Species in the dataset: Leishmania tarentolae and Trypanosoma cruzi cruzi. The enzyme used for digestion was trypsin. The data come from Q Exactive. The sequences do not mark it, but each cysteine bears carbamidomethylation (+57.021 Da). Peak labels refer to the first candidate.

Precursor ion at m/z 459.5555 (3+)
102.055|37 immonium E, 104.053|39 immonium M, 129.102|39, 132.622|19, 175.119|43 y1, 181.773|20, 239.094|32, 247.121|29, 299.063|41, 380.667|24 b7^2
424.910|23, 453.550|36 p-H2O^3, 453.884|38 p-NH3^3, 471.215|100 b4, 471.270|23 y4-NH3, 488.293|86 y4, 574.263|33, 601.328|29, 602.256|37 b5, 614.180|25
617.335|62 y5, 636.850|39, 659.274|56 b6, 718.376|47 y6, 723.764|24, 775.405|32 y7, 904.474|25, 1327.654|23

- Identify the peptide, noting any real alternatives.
  RPGCMGTEGQKR
Conf.: confident, 99%

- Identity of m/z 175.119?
  m/z 175.119 is identified as y1, representing the last residue (R), charge 1+.